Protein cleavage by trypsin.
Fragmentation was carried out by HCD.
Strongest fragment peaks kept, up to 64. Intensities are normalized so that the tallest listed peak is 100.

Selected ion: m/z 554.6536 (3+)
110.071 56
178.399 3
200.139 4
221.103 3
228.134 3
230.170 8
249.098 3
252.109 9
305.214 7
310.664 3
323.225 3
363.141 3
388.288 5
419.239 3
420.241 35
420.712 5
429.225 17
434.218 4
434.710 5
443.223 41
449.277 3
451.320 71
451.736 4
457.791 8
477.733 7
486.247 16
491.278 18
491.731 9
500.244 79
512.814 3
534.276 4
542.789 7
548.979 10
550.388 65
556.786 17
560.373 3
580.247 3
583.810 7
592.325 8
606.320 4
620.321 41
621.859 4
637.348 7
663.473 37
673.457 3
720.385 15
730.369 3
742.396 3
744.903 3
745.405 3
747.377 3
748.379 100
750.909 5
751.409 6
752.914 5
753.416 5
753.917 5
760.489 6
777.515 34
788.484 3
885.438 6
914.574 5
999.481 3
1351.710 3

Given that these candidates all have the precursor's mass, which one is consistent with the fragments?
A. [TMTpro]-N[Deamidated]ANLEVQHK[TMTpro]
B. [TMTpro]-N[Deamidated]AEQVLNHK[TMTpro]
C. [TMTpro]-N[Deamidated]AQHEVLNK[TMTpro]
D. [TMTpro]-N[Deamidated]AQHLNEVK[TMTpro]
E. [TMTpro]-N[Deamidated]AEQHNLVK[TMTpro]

Choice E, [TMTpro]-N[Deamidated]AEQHNLVK[TMTpro].

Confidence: 0.99
Peak labels: 451.320 is y1 | 550.388 is y2 | 663.473 is y3 | 777.515 is y4 | 914.574 is y5 | 457.791 is y5 2+ | 621.859 is y8 2+ | 420.241 is b1 | 491.278 is b2 | 620.321 is b3 | 748.379 is b4 | 885.438 is b5 | 443.223 is b5 2+ | 999.481 is b6 | 500.244 is b6 2+ | 556.786 is b7 2+ | 606.320 is b8 2+ | 760.489 is y4-NH3 | 449.277 is y5-NH3 2+ | 730.369 is b4-H2O | 434.218 is b5-H2O 2+ | 434.710 is b5-NH3 2+ | 491.731 is b6-NH3 2+ | 592.325 is a3 | 720.385 is a4 | 548.979 is parent-NH3 3+ | 200.139 is internal NL-CO | 228.134 is internal NL | 252.109 is internal HN | 110.071 is Imm-H | 305.214 is intact tag